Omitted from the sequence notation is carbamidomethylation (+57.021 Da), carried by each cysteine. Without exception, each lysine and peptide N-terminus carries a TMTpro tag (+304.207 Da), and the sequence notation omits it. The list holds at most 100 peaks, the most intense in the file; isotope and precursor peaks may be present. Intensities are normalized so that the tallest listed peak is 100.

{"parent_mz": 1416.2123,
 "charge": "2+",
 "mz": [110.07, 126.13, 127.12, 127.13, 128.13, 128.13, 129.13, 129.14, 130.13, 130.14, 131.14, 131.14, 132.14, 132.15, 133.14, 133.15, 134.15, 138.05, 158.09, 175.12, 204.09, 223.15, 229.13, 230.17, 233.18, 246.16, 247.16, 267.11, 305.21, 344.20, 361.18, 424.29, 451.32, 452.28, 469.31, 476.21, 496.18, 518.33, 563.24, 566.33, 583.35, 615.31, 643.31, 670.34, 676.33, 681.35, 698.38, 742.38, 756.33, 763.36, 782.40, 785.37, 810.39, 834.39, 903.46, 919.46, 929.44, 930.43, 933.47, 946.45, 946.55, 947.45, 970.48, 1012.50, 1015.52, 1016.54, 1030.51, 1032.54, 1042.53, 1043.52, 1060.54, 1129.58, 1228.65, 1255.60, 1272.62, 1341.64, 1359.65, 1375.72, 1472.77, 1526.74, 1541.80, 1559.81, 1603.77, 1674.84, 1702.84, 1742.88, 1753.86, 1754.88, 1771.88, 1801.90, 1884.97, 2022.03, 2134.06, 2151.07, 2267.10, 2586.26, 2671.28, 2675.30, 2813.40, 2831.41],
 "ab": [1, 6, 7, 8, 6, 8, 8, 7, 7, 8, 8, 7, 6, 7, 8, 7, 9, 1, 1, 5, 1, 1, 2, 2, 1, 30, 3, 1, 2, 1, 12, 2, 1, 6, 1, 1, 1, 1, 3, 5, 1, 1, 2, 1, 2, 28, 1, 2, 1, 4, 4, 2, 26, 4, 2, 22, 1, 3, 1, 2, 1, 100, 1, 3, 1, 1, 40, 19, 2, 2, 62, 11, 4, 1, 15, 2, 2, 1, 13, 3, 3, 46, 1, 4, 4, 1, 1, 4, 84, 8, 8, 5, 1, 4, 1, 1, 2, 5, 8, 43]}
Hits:
#1 FNDEHIPDSPFVVPVASLSDDAR (0.99)
PTMs: only the fixed ones
Elemental formula: C120[13C]7H192N30[15N]2O41
Calculated monoisotopic mass: 2830.4098 Da
Precursor mass error: +0.1 ppm
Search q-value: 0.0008
Source protein: Filamin-C (FLNC, A0A9F5IMK9)
Species: Python bivittatus
Measured neutral mass: 2830.410 Da
Peak assignments:
ion	m/z
y(1)	175.12
y(2)	246.16
y(3)	361.18
y(4)	476.21
y(5)	563.24
y(6)	676.33
y(7)	763.36
y(8)	834.39
y(9)	933.47
y(10)	1030.51
y(11)	1129.58
y(12)	1228.65
y(13)	1375.72
y(14)	1472.77
y(15)	1559.81
y(16)	1674.84
y(17)	1771.88
y(18)	1884.97
y(19)	2022.03
y(20)	2151.07
b(1)	452.28
b(2)	566.33
b(3)	681.35
b(4)	810.39
b(5)	947.45
b(6)	1060.54
b(8)	1272.62
b(9)	1359.65
b(11)	1603.77
b(12)	1702.84
b(13)	1801.90
b(21)	2586.26
y(1)-NH3	158.09
y(2)-NH3	229.13
y(10)-H2O	1012.50
y(15)-H2O	1541.80
y(17)-H2O	1753.86
y(20)-NH3	2134.06
b(5)-H2O	929.44
b(5)-NH3	930.43
b(6)-H2O	1042.53
b(6)-NH3	1043.52
b(9)-H2O	1341.64
a(1)	424.29
a(4)	782.40
a(5)	919.46
a(6)	1032.54
parent	2831.41
internal-EH	267.11
internal-PFV	344.20
internal-NDEH	496.18
internal-PDSPFV	643.31
immonium H	110.07
tag ion	305.21
reporter ion	126.13
reporter ion	127.12
reporter ion	127.13
reporter ion	128.13
reporter ion	128.13
reporter ion	129.13
reporter ion	129.14
reporter ion	130.13
reporter ion	130.14
reporter ion	131.14
reporter ion	131.14
reporter ion	132.14
reporter ion	132.15
reporter ion	133.14
reporter ion	133.15
reporter ion	134.15
y(2)+i	247.16

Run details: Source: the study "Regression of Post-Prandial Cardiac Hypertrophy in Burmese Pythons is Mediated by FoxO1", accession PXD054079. Taxonomy: Python bivittatus. Sample details: material: heart ventricle tissue; mixed: pooled feeding timepoints (TMT multiplex). The protease used was trypsin. Source instrument: Q Exactive HF-X. Peaks come from MaxQuant's processed lists, in which most multiply charged fragments are given as 1+.